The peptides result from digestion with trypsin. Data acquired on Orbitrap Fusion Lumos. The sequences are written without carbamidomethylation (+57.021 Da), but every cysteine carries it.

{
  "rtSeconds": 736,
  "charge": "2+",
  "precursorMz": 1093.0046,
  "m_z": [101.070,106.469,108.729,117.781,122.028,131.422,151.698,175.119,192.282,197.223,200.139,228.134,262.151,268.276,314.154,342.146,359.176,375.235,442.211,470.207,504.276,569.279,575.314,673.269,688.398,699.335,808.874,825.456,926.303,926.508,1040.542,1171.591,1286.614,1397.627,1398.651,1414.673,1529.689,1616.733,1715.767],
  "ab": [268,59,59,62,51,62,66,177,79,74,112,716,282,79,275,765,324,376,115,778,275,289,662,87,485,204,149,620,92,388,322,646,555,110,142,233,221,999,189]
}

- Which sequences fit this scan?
  1. (-17.03)-QMVQVSDQDMNTHLAEISR	0.99

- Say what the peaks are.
  - 175.119: y1
- 262.151: y2
- 375.235: y3
- 504.276: y4
- 575.314: y5
- 688.398: y6
- 825.456: y7
- 926.508: y8
- 1040.542: y9
- 1171.591: y10
- 1286.614: y11
- 1414.673: y12
- 1529.689: y13
- 1616.733: y14
- 808.874: y14++
- 342.146: b3
- 470.207: b4
- 569.279: b5
- 314.154: a3
- 442.211: a4
- 200.139: int. VQ-CO
- 228.134: int. VQ
- 359.176: int. MVQ
- 101.070: imm(Q)

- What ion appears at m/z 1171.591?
  It is y10 at m/z 1171.591: the last 10 residues (MNTHLAEISR), charge 1+.

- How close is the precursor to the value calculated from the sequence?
  A theoretical m/z of 1093.0043 puts the error at +0.3 ppm.

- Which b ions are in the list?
  b3, b4 and b5.

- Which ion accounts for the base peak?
  Assignment for m/z 1616.733: y14, i.e. the last 14 residues (SDQDMNTHLAEISR), charge 1+.